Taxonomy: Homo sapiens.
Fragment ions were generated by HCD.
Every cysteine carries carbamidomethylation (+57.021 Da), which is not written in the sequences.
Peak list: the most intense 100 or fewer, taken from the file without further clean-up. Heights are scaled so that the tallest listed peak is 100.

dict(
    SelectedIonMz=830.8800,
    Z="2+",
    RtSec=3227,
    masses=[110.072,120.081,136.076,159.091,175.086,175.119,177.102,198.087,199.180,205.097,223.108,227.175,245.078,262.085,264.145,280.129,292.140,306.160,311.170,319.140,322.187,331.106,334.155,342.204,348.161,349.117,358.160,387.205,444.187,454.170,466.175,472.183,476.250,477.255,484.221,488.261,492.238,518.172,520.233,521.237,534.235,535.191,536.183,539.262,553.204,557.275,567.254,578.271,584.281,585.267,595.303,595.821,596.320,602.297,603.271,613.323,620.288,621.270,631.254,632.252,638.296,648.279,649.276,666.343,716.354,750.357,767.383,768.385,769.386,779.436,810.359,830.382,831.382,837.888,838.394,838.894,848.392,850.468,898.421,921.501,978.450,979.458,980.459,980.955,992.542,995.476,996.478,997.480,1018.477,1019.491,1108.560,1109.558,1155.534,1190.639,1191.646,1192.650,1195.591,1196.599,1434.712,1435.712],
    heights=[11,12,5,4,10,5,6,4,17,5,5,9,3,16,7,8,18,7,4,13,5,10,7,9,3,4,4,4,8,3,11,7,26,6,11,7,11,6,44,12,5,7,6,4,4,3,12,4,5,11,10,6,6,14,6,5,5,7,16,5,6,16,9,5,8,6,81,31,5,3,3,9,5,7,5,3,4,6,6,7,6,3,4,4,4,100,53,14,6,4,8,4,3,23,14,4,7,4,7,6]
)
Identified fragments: 995.48 [y9] | 767.38 [y7] | 996.48 [y9 isotope] | 520.23 [int PMPGH] | 768.39 [y7 isotope] | 476.25 [y4] | 292.14 [int PGH] | 648.28 [b6-H2O] | 997.48 [y9 2nd isotope] | 319.14 [b3] | 521.24 [int PMPGH isotope] | 120.08 [F immonium] | 466.18 [b4] | 110.07 [H immonium] | 331.11 [int NM(ox)S-H2O] | 649.28 [b6-H2O isotope] | 830.38 [b8-CH4SO] | 1108.56 [y10] | 280.13 [y2] | 488.26 [int PGHPV] | 535.19 [b5-H2O] | 1195.59 [y11] | 978.45 [y9-NH3] | 750.36 [y7-NH3] | 536.18 [b5-NH3] | 477.26 [y4 isotope] | 177.10 [a2] | 898.42 [y8] | 831.38 [b8-CH4SO isotope] | 205.10 [b2] | 769.39 [y7 2nd isotope] | 553.20 [b5] | 1196.60 [y11 isotope] | 311.17 [int PVN] | 349.12 [int NM(ox)S] | 980.46 [y9-NH3 2nd isotope] | 1109.56 [y10 isotope] | 979.46 [y9-NH3 isotope] | 348.16 [int M(ox)SI]
Suggested sequence: GFNM(ox)SIPMPGHPVNF
P(correct): 0.99
Mods: oxidation on M4
Chemical formula: C75H109N19O20S2
Matched intensity: 58%
Bond coverage: 9 of 14
From protein: Ubiquitin-like modifier-activating enzyme ATG7 (ATG7, O95352)
Measured neutral mass: 1659.745 Da